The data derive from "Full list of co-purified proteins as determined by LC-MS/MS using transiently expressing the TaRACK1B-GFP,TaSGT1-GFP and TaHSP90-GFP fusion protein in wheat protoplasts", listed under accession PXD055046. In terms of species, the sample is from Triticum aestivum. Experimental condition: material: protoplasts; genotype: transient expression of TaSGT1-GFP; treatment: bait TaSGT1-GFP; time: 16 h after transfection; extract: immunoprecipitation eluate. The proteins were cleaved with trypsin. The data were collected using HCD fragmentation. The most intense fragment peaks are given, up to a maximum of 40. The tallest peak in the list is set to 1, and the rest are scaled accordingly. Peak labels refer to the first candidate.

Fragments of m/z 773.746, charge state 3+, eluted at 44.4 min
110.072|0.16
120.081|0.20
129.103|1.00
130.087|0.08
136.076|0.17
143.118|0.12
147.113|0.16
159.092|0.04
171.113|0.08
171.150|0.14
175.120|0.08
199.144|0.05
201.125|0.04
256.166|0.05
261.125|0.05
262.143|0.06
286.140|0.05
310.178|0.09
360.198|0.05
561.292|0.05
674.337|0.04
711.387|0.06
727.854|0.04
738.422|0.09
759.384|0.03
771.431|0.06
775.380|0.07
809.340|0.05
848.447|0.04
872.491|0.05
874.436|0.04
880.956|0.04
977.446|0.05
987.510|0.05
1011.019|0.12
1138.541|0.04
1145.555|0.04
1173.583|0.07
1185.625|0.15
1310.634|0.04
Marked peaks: y1-H2O 129.103; imm(Y) 136.076; imm(H) 110.072; y1 147.113; a2 143.118; y17^2+ 1011.019; b2 171.113; y1-NH3 130.087; y10 1173.583; y7 771.431; y2 262.143; internal PYVTLH 711.387; y9 987.510; y5 561.292; y8 872.491; y11 1310.634; imm(W) 159.092; y15^2+ 880.956
Top hit: GLKPYVTLHHWDTPLGLEDK - 99%
Modifications: none; Chemical formula: C108H163N27O30; Monoisotopic mass: 2318.2059 Da; Matched intensity: 62%; Cleavages seen: 11 of 19; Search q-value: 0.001; Order taken from the database: G1-L2, P4-Y5, V6-H9, P14-L15, G16-E18